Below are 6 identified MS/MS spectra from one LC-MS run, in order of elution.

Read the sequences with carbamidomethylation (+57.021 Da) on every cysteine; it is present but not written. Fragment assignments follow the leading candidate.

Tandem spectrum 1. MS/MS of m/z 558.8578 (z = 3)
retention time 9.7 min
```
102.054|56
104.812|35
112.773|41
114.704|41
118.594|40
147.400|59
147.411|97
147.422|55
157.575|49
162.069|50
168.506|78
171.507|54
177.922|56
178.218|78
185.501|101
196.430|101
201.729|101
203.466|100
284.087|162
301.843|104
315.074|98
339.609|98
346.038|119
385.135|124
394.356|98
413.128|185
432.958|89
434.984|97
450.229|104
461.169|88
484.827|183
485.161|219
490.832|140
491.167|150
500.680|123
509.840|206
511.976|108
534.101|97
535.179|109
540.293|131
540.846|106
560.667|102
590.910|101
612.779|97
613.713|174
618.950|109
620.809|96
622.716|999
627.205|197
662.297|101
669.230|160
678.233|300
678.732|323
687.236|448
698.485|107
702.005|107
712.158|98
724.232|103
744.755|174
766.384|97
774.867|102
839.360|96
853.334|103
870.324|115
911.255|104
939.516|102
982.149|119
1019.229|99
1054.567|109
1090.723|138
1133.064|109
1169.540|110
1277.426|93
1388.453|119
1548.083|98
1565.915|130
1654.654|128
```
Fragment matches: 627.205 y4 | 500.680 y7^2 +RGC | 622.716 y9^2 +ED | 687.236 y10^2 +E | 744.755 y11^2 +D | 613.713 y9-18^2 | 678.233 y10-18^2 | 678.732 y10-17^2 | 284.087 b3-18 | 413.128 b4-18 | 870.324 b8-18 | 102.054 a1
What it could be:
* EGDEEDRGCCCCK (very likely, 90%)
Monoisotopic mass: 1673.5538 Da; Precursor error: -1.3 ppm

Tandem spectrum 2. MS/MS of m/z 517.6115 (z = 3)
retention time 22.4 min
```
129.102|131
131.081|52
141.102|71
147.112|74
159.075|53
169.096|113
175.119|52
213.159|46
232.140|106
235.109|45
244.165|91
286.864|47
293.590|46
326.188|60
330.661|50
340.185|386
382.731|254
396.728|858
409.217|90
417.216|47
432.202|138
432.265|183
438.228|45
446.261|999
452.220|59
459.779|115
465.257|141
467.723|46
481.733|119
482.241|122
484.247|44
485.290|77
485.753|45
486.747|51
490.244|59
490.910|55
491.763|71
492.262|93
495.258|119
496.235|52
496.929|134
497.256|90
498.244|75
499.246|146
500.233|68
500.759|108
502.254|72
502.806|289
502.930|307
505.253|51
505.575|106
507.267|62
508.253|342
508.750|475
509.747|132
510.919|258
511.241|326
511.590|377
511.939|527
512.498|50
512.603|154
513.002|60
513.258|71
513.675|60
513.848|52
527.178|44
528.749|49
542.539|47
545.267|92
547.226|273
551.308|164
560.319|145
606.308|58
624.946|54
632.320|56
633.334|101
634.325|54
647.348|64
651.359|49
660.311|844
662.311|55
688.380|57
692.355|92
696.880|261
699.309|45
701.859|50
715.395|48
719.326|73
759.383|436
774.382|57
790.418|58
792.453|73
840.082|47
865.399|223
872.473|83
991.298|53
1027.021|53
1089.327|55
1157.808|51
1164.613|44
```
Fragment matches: 175.119 y1 +R | 432.202 y3 +CP | 547.226 y4 +D | 660.311 y5 +L | 330.661 y5^2 | 759.383 y6 +V | 872.473 y7 +L | 500.759 y8^2 +Q | 647.348 y10^2 +RH | 696.880 y11^2 +V | 159.075 b2 +SA | 551.308 b5 +VRH | 340.185 b6^2 +Q | 792.453 b7 +L | 396.728 b7^2 | 446.261 b8^2 +V | 502.806 b9^2 +L | 560.319 b10^2 +D | 491.763 y8-18^2 | 492.262 y8-17^2 | 688.380 y11-17^2 | 131.081 a2 | 511.939 parent-17^3 | 213.159 int. LV
What it could be:
* SAVRHQLVLDCPR (near certain, 99%)
Monoisotopic mass: 1549.8147 Da; Precursor error: -1.3 ppm

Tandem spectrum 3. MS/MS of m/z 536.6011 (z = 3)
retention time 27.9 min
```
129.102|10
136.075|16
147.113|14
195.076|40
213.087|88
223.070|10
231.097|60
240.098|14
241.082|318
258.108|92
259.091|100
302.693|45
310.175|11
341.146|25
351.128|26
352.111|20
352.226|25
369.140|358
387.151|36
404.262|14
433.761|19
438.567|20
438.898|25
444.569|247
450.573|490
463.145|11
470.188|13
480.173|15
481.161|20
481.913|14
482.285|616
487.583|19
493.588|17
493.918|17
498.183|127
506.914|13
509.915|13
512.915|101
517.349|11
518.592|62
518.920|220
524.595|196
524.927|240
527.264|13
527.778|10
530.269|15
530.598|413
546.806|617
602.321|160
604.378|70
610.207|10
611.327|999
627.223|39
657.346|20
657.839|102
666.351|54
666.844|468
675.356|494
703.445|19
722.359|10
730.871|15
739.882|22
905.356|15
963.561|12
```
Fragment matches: 147.113 y1 +K | 404.262 y3 +TR | 517.349 y4 +L | 604.378 y5 +S | 302.693 y5^2 | 703.445 y6 +V | 352.226 y6^2 | 433.761 y7^2 +Y | 963.561 y8 +P | 482.285 y8^2 | 546.806 y9^2 +E | 611.327 y10^2 +E | 675.356 y11^2 +Q | 450.573 y11^3 | 739.882 y12^2 +E | 493.588 y12^3 | 259.091 b2 +EE | 387.151 b3 +Q | 905.356 b7 | 129.102 y1-18 | 602.321 y10-18^2 | 666.351 y11-18^2 | 666.844 y11-17^2 | 730.871 y12-18^2 | 241.082 b2-18 | 369.140 b3-18 | 498.183 b4-18 | 627.223 b5-18 | 231.097 a2 | 530.598 parent-18^3 | 240.098 int. EQ-18 | 258.108 int. EQ | 136.075 imm Y | 493.918 y12^3 isotope
What it could be:
* EEQEEPYVSLTRK (near certain, 99%)
Monoisotopic mass: 1606.7839 Da; Precursor error: -1.5 ppm

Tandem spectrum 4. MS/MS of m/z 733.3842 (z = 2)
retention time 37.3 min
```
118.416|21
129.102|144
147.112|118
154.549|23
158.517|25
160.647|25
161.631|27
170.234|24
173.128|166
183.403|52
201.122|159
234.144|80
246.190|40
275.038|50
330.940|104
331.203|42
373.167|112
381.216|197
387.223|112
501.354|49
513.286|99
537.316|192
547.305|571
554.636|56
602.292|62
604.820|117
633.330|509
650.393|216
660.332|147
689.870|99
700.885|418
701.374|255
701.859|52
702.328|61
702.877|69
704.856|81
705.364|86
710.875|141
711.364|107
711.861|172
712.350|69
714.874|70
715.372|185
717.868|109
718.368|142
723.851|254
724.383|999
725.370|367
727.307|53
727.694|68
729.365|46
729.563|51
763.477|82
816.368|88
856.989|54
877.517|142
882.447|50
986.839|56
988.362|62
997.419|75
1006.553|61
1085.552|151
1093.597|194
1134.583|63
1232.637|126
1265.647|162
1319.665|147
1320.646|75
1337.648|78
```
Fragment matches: 147.112 y1 +K | 234.144 y2 +S | 381.216 y3 +F | 537.316 y4 +R | 650.393 y5 +L | 763.477 y6 +I | 877.517 y7 +N | 1006.553 y8 +E | 1093.597 y9 +S | 547.305 y9^2 | 604.820 y10^2 +D | 1265.647 y11 +G | 633.330 y11^2 | 689.870 y12^2 +L | 201.122 b2 +SL | 373.167 b4 +GD | 816.368 b8 | 1085.552 b10 +LR | 1232.637 b11 +F | 1319.665 b12 +S | 660.332 b12^2 | 129.102 y1-18 | 173.128 a2 | 724.383 parent-18^2
What it could be:
* SLGDSENILRFSK (near certain, 99%)
Monoisotopic mass: 1464.7573 Da; Precursor error: -2.3 ppm

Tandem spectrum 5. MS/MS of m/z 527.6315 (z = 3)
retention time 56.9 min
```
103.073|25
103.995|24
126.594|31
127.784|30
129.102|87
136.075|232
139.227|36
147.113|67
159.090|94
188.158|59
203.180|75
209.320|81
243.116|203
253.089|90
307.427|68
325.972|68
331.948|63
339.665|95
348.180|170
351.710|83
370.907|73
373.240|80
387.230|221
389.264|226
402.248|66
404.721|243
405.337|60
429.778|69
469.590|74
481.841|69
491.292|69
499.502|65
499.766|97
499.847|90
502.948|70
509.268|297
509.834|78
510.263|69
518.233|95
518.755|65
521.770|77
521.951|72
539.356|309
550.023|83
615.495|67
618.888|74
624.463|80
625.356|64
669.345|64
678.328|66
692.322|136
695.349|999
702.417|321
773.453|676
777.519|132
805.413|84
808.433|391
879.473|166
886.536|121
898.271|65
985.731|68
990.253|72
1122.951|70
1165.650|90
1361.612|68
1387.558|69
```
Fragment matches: 147.113 y1 +K | 509.268 y4 +NTF | 695.349 y5 +W | 348.180 y5^2 | 808.433 y6 +L | 404.721 y6^2 | 879.473 y7 +A | 521.770 y8^2 +Y | 539.356 b5 | 702.417 b6 +Y | 351.710 b6^2 | 773.453 b7 +A | 387.230 b7^2 | 886.536 b8 +L | 129.102 y1-18 | 678.328 y5-17 | 339.665 y5-17^2 | 521.951 parent-17^3 | 136.075 imm Y | 159.090 imm W
What it could be:
* KPSLLYALWNTFK (near certain, 99%)
Monoisotopic mass: 1579.8762 Da; Precursor error: -2.3 ppm

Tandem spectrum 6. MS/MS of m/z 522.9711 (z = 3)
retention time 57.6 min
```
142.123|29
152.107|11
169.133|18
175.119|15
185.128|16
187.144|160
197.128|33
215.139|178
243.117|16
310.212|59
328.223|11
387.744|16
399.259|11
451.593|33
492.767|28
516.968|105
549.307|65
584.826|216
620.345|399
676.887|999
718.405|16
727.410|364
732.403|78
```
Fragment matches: 175.119 y1 +R | 492.767 y7^2 | 549.307 y8^2 +I | 584.826 y9^2 +A | 620.345 y10^2 +A | 676.887 y11^2 +L | 451.593 y11^3 | 727.410 y12^2 +T | 215.139 b2 +LT | 328.223 b3 +L | 399.259 b4 +A | 718.405 y12-18^2 | 197.128 b2-18 | 310.212 b3-18 | 187.144 a2 | 516.968 parent-18^3 | 185.128 int. LA
What it could be:
* LTLAAIYRFITER (near certain, 99%)
Monoisotopic mass: 1565.8930 Da; Precursor error: -1.0 ppm

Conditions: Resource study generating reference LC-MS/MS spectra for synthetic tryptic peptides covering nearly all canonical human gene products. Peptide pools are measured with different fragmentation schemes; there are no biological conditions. Sample details: run type: standard. Fragmented by HCD. Material: synthetic peptides.